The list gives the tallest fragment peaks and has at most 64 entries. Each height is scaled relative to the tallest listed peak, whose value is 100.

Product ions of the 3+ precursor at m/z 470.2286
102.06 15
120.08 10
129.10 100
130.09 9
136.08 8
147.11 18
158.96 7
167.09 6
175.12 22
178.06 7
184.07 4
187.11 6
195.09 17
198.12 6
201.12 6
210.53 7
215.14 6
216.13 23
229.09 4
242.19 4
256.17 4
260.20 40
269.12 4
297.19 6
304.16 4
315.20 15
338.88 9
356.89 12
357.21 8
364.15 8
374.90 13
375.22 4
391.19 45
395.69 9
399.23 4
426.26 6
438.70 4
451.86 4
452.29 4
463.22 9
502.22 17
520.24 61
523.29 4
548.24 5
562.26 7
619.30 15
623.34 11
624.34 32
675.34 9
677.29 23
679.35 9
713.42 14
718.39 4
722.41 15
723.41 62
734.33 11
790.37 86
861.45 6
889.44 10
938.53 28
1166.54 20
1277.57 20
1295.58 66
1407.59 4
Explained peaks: 175.12 = y1, 304.16 = y2, 391.19 = y3, 520.24 = y4, 619.30 = y5, 734.33 = y6, 1166.54 = y9, 1295.58 = y10, 399.23 = b3, 675.34 = b5, 790.37 = b6, 395.69 = b6++, 889.44 = b7, 502.22 = y4-H2O, 1277.57 = y10-H2O, 215.14 = a2, 861.45 = a7, 548.24 = int RFED, 562.26 = int ERFE, 102.06 = Imm-E, 120.08 = Imm-F
Assignment: IERFEDVESER
Posterior probability: 99%
Modified residues: none
Elemental formula: C59H93N17O23
Theoretical neutral mass: 1407.6630 Da
Intensity explained: 43%
From protein: Glycosyl transferase (NCAV_0347, A0A2K5APG3)
Organism: Candidatus Nitrosocaldus
Observed mass: 1407.664 Da
Residues the ladder does not order: F4-E5

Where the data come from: Sample from Candidatus Nitrosocaldus cavascurensis. Conditions of this sample: material: cell membrane fraction; medium: freshwater medium with 1 mM ammonium chloride and 1 mM pyruvate; setting: bioreactor batch culture at 68 °C, pH 7.0; extract: n-dodecyl-beta-D-maltoside solubilized membrane proteins, blue-native PAGE gel bands. Protease: trypsin. Measured on Q Exactive HF. Multiply charged fragments may be listed at their singly charged m/z, since the data were charge-deconvoluted.